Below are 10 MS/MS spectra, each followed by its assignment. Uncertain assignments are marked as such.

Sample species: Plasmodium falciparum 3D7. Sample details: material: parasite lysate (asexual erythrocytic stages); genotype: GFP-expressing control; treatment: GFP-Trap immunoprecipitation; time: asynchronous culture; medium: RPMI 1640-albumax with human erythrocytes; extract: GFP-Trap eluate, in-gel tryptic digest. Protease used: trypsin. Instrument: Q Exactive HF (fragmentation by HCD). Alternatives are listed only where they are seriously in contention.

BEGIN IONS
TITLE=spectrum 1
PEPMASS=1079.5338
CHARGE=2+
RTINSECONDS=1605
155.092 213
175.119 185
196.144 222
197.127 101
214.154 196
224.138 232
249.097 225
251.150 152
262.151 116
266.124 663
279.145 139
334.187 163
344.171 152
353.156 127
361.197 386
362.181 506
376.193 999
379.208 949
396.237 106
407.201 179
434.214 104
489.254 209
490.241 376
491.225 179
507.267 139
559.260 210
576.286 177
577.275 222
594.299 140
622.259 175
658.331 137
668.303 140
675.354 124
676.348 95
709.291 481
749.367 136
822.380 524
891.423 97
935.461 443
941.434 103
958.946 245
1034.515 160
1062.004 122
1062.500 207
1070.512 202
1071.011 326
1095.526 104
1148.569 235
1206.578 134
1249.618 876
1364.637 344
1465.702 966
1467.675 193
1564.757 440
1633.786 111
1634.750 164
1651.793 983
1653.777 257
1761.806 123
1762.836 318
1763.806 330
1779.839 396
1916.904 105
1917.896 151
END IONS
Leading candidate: QIHQSVTDTNVILSMDNSR - 99%
Organism: Homo sapiens
Peaks accounted for: 376.193 y3 | 1651.793 y15 | 1465.702 y13 | 379.208 b3 | 1249.618 y11 | 266.124 internal HQ | 822.380 y7 | 362.181 b3-NH3 | 709.291 y6 | 935.461 y8 | 1564.757 y14 | 1779.839 y16 | 361.197 b3-H2O | 490.241 b4-NH3 | 1364.637 y12 | 1071.011 parent-NH3++ | 1762.836 y16-NH3 | 958.946 y17++ | 1148.569 y10 | 224.138 b2-H2O | 577.275 b5-NH3 | 489.254 b4-H2O | 1070.512 parent-H2O++ | 214.154 a2 | 175.119 y1 | 491.225 y4 | 576.286 b5-H2O | 622.259 y5 | 1634.750 y15-NH3 | 1034.515 y9 | 251.150 internal IH | 1917.896 y17 M+1 | 594.299 b5 | 507.267 b4 | 1206.578 b11-NH3 | 353.156 internal HQS | 675.354 b6-H2O | 262.151 y2 | 1633.786 y15-H2O | 1916.904 y17 | 891.423 b8-H2O | 676.348 b6-NH3

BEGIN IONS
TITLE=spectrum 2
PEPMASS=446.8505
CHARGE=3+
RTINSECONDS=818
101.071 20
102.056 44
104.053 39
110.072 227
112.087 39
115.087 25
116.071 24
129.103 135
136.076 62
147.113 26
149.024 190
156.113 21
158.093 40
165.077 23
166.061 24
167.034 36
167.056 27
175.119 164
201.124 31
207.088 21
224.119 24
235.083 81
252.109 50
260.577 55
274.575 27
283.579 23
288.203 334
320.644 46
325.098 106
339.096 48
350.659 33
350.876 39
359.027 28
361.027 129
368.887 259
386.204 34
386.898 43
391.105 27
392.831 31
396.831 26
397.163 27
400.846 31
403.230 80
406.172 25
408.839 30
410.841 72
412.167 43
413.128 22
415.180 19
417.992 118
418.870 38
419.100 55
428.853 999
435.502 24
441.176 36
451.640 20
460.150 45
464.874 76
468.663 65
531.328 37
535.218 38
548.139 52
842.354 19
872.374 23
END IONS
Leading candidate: NHEEEMKDLR plus a calcium ion in place of two protons (+37.947 Da), site not determined - 90%
Organism: Homo sapiens
Peaks accounted for: 288.203 y2 | 110.072 immonium H | 175.119 y1 | 235.083 b2-NH3 | 403.230 y3 | 468.663 b7++ | 419.100 b3 | 548.139 b4 | 252.109 b2 | 339.096 b5++ | 460.150 b7-NH3++ | 102.056 immonium E | 158.093 y1-NH3 | 112.087 immonium R-NH3 | 104.053 immonium M | 535.218 y8-H2O++ | 531.328 y4 | 441.176 parent-NH3+++ | 386.204 y3-NH3 | 408.839 y9+++ | 274.575 b4++ | 391.105 a3

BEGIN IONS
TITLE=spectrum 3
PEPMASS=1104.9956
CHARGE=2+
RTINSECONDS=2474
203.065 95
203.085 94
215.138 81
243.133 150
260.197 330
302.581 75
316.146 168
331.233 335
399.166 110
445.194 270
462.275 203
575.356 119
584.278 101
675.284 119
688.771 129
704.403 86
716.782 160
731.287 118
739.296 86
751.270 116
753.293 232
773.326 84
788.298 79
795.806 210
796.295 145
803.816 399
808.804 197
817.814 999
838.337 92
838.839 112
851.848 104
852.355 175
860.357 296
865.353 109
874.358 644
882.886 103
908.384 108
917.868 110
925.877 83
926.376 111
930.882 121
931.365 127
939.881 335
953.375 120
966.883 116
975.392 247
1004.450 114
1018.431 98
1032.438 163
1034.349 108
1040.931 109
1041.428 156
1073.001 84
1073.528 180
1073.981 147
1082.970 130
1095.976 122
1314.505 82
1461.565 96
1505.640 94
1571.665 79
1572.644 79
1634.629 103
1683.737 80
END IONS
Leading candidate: SDLEMQYETLQEELMALK with a potassium ion in place of a proton (+37.956 Da); the site is not settled - 90%
Organism: Homo sapiens
Peaks accounted for: 331.233 y3 | 260.197 y2 | 445.194 b4 | 462.275 y4 | 316.146 b3 | 1095.976 parent-H2O++ | 575.356 y5 | 1034.349 b8 | 1634.629 b13 | 882.886 y14++ | 203.065 b2 | 704.403 y6

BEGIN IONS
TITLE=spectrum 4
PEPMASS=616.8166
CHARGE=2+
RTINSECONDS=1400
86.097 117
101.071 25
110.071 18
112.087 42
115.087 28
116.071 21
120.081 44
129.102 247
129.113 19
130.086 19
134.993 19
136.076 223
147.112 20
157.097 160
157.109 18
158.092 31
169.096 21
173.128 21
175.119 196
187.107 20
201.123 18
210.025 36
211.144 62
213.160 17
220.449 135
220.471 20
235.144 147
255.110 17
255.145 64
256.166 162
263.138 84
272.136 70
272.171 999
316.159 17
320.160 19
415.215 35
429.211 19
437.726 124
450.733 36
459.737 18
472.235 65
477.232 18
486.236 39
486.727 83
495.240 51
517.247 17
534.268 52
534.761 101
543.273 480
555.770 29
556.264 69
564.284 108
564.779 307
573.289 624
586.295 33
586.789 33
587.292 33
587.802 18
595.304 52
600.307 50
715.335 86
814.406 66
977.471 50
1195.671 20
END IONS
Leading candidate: unidentified

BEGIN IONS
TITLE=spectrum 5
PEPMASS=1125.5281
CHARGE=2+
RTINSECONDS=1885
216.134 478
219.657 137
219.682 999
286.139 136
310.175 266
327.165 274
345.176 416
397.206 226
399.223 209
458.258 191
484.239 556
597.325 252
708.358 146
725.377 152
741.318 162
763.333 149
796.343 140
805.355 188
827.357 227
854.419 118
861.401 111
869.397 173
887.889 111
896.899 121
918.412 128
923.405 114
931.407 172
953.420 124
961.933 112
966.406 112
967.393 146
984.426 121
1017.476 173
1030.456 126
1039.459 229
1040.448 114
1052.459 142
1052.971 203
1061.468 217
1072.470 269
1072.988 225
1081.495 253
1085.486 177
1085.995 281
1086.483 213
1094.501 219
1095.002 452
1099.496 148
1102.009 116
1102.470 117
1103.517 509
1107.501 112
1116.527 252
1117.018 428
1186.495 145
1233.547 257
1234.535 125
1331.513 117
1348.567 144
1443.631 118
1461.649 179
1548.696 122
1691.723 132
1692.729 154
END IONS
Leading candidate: SKELTTEIDNNIEQISSYK and a calcium ion in place of two protons (+37.947 Da), position not fixed by the fragments - 90%
Organism: Homo sapiens
Peaks accounted for: 484.239 y4 | 216.134 b2 | 1117.018 parent-NH3++ | 345.176 b3 | 327.165 b3-H2O | 310.175 y2 | 597.325 y5 | 1116.527 parent-H2O++ | 827.357 b14++ | 397.206 y3 | 1072.988 y18-H2O++ | 458.258 b4 | 1461.649 y12 | 1692.729 y14 M+1 | 725.377 y6 | 763.333 b13++ | 708.358 y6-NH3 | 1348.567 y11 | 1052.459 b18++ | 1691.723 y14 | 918.412 b16-H2O++ | 896.899 y15++ | 854.419 y7 | 1443.631 y12-H2O | 961.933 b17-H2O++ | 887.889 y15-H2O++

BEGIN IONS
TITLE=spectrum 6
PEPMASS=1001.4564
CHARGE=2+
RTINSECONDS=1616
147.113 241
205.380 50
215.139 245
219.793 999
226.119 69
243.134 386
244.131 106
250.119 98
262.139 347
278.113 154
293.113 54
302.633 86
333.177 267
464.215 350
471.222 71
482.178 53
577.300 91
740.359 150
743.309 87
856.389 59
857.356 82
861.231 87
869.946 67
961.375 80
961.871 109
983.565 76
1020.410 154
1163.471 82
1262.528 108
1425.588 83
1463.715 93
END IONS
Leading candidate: LEYNYNS(+27.99)HNVYIMADK - 75%
Peaks accounted for: 243.134 b2 | 464.215 y4 | 262.139 y2 | 333.177 y3 | 215.139 a2 | 147.113 y1 | 278.113 internal YN | 740.359 y6 | 1262.528 b10 | 244.131 y2-H2O | 250.119 internal YN-CO | 577.300 y5 | 1425.588 b11 | 1163.471 b9 | 293.113 internal EY

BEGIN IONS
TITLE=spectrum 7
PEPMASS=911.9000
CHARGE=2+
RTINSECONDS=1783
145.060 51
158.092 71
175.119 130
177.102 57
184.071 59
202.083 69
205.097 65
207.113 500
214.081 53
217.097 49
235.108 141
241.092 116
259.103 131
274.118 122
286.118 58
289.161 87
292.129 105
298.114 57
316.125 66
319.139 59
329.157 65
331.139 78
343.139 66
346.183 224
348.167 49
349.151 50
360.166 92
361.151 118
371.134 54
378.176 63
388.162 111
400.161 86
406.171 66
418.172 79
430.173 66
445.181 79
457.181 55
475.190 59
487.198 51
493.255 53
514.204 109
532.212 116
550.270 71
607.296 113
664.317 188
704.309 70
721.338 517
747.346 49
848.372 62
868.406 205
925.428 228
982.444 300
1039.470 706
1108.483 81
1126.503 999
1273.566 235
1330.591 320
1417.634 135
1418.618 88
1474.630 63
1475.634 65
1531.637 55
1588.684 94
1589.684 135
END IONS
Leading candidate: SFGGGSGFSGGGFGGGGFGGGR - 99%
Organism: Homo sapiens
Peaks accounted for: 1126.503 y14 | 1039.470 y13 | 721.338 y9 | 207.113 a2 | 1330.591 y16 | 982.444 y12 | 1273.566 y15 | 925.428 y11 | 346.183 y4 | 868.406 y10 | 664.317 y8 | 235.108 b2 | 1589.684 y20 M+1 | 1417.634 y17 | 259.103 internal GGGS | 175.119 y1 | 274.118 b3-H2O | 532.212 b7-H2O | 607.296 y7 | 388.162 b5-H2O | 292.129 b3 | 1588.684 y20 | 289.161 y3 | 1108.483 y14-H2O | 331.139 b4-H2O | 550.270 y6 | 158.092 y1-NH3 | 704.309 y9-NH3 | 202.083 internal GGS | 406.171 b5 | 205.097 internal FG | 329.157 y4-NH3 | 1475.634 y18 M+1 | 1474.630 y18 | 378.176 a5 | 319.139 internal FGGG | 475.190 b6-H2O | 184.071 internal GGS-H2O | 177.102 internal FG-CO | 493.255 y5 | 145.060 internal GS | 349.151 b4 | 217.097 b2-H2O

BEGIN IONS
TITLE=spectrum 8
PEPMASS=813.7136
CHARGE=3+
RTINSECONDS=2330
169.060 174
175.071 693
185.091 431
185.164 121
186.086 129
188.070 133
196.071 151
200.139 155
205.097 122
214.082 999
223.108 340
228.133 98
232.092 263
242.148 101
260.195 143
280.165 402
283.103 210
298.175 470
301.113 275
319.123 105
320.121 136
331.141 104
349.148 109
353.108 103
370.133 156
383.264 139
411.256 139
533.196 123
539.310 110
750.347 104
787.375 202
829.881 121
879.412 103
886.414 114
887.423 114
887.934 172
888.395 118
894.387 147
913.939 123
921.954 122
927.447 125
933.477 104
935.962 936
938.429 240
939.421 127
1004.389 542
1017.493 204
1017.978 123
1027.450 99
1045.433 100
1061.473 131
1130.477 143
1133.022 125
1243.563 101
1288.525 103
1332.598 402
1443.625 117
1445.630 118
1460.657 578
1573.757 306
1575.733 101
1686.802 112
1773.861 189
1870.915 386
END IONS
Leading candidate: no confident match

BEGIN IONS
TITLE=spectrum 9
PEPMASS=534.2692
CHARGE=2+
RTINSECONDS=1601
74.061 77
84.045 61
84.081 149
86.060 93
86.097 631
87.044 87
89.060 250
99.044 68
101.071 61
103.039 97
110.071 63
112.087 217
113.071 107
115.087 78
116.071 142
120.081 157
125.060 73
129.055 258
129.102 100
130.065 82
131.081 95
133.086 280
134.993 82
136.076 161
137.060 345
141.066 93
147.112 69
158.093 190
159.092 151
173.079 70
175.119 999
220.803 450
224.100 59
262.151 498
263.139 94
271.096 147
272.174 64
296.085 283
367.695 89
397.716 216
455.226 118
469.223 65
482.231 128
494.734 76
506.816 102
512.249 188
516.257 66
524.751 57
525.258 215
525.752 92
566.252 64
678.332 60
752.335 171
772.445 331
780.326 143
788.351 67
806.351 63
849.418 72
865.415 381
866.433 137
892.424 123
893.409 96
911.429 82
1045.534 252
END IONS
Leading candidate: GTDVQAWIR with a sodium ion in place of a proton (+21.982 Da); the site is not settled - 85%
Organism: Gallus gallus
Peaks accounted for: 175.119 y1 | 86.097 immonium L/I | 865.415 a8 | 772.445 y6 | 296.085 b3 | 112.087 immonium R-NH3 | 525.258 parent-H2O++ | 158.093 y1-NH3 | 752.335 a7 | 159.092 immonium W | 780.326 b7 | 892.424 y7-NH3 | 455.226 y7++ | 893.409 b8 | 131.081 a2 | 141.066 b2-H2O | 525.752 parent-NH3++ | 74.061 immonium T | 101.071 immonium Q | 84.045 immonium Q-NH3

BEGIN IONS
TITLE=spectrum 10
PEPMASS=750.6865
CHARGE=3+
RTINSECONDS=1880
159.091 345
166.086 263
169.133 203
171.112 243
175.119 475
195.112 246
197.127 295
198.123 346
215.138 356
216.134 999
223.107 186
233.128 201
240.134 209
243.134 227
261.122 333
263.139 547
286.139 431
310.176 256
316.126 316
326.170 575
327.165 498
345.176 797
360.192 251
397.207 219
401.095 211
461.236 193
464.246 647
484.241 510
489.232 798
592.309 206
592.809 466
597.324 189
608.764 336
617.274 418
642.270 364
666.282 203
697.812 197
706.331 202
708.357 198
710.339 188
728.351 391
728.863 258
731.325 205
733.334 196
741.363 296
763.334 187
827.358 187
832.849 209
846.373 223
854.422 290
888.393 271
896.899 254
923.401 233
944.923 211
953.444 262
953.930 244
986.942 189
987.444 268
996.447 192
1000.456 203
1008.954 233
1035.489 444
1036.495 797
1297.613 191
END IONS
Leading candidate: unidentified